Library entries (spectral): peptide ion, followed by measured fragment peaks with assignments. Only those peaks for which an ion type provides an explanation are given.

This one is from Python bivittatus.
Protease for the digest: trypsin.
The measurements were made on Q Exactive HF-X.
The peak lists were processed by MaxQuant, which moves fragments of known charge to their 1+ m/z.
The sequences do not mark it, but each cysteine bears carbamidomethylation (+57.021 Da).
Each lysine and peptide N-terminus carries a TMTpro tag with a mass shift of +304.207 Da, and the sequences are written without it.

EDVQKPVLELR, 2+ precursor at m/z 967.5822
#1 1934.155 | 100 = parent+
#2 1760.044 | 1 = b10+
#3 1646.961 | 4 = b9+
#4 1517.917 | 2 = b8+
#5 1500.906 | 5 = y10+
#6 1404.835 | 2 = b7+
#7 1385.880 | 12 = y9+
#8 1286.811 | 2 = y8+
#9 1208.712 | 5 = b5+
#10 1158.753 | 2 = y7+
#11 958.577 | 1 = parent-H2O++
#12 776.411 | 2 = b4+
#13 726.451 | 7 = y6+
#14 648.353 | 2 = b3+
#15 549.284 | 7 = b2+
#16 530.330 | 1 = y4+
#17 434.257 | 3 = b1+
#18 305.214 | 2 = whole tag
#19 288.203 | 10 = y2+
#20 175.119 | 6 = y1+
Est. probability: 0.99

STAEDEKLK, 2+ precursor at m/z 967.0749
#1 1933.139 | 100 = parent+
#2 1541.904 | 2 = y8+
#3 1482.828 | 7 = b8+
#4 1454.834 | 1 = a8+
#5 1440.855 | 2 = y7+
#6 1369.743 | 2 = b7+
#7 1341.749 | 1 = a7+
#8 1240.774 | 4 = y5+
#9 1125.748 | 10 = y4+
#10 1107.738 | 1 = y4-H2O+
#11 996.705 | 4 = y3+
#12 937.443 | 2 = b6+
#13 808.400 | 8 = b5+
#14 693.373 | 3 = b4+
#15 564.404 | 4 = y2+
#16 564.331 | 2 = b3+
#17 493.294 | 2 = b2+
#18 451.320 | 10 = y1+
#19 392.246 | 5 = b1+
#20 305.214 | 5 = whole tag
Est. probability: 0.99

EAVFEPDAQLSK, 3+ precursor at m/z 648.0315
#1 1291.646 | 2 = b9+
#2 1163.589 | 7 = b8+
#3 1092.553 | 10 = b7+
#4 1074.540 | 2 = b7-H2O+
#5 1062.610 | 6 = y7+
#6 965.558 | 3 = y6+
#7 880.473 | 100 = b5+
#8 852.479 | 12 = a5+
#9 850.531 | 3 = y5+
#10 779.494 | 8 = y4+
#11 762.468 | 6 = y4-NH3+
#12 761.483 | 6 = y4-H2O+
#13 751.431 | 52 = b4+
#14 723.436 | 6 = a4+
#15 651.436 | 42 = y3+
#16 633.425 | 2 = y3-H2O+
#17 604.362 | 71 = b3+
#18 576.368 | 7 = a3+
#19 538.352 | 96 = y2+
#20 525.267 | 2 = internal PDAQL
#21 520.341 | 2 = y2-H2O+
#22 505.294 | 28 = b2+
#23 477.299 | 3 = a2+
#24 451.320 | 36 = y1+
#25 434.257 | 16 = b1+
#26 412.183 | 27 = internal PDAQ
#27 406.262 | 2 = a1+
#28 315.130 | 3 = internal DAQ
#29 305.214 | 7 = whole tag
#30 284.124 | 24 = internal PDA
#31 277.118 | 9 = internal FE
#32 269.680 | 2 = y2++
#33 249.124 | 2 = internal FE-CO
#34 213.087 | 47 = internal PD
#35 200.103 | 6 = internal AQ
#36 187.071 | 2 = internal DA
#37 185.092 | 7 = internal PD-CO
#38 120.081 | 28 = immonium F
Est. probability: 0.99